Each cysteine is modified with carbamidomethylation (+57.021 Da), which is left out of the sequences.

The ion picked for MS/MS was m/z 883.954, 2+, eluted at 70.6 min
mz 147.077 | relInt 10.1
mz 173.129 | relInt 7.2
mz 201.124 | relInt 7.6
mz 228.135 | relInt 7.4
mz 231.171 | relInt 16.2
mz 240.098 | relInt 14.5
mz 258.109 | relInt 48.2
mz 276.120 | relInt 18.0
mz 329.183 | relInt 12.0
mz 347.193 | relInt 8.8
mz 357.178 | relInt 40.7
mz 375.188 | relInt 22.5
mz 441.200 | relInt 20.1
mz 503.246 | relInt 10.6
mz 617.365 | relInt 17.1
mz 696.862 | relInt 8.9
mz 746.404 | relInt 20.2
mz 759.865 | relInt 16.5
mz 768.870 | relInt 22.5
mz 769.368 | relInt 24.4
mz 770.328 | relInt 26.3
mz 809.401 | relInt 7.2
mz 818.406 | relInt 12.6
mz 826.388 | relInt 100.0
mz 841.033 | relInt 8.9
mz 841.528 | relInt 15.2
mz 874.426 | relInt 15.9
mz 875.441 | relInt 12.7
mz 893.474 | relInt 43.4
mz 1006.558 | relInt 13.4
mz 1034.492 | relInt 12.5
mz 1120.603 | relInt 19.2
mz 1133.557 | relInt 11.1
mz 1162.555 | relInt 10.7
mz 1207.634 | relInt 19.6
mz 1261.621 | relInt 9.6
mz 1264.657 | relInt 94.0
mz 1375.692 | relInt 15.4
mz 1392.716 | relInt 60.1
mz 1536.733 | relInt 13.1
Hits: {"SSTVQGSNIFERTEVL": "99%"}
Monoisotopic mass: 1765.8846 Da
Backbone bonds with an ion: 11 of 15
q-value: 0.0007
Source protein: Syndecan-4 (SDC4, P31431)
Location: 132-147
Protein's organism: Homo sapiens
Residues whose order the peaks leave open: S1-T3, R12-E14
Ion assignments: 231.171 [y2] | 617.365 [y5] | 746.404 [y6] | 893.474 [y7] | 1006.558 [y8] | 1120.603 [y9] | 1207.634 [y10] | 1264.657 [y11] | 1392.716 [y12] | 696.862 [y12^2] | 276.120 [b3] | 375.188 [b4] | 503.246 [b5] | 874.426 [b9] | 1536.733 [b14] | 768.870 [b14^2] | 818.406 [b15^2] | 1375.692 [y12-NH3] | 258.109 [b3-H2O] | 357.178 [b4-H2O] | 759.865 [b14-H2O^2] | 809.401 [b15-H2O^2] | 147.077 [a2] | 347.193 [a4] | 875.441 [p-NH3^2] | 173.129 [internal TV-CO] | 201.124 [internal TV] | 228.135 [internal VQ] | 329.183 [internal TVQ] | 769.368 [b14^2 iso1]

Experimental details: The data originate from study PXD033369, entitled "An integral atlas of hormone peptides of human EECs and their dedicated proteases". Species: Homo sapiens. Sample details: genotype: wild type. A protease was not used on the sample before the peptides were measured. Data were collected on Orbitrap Exploris 480.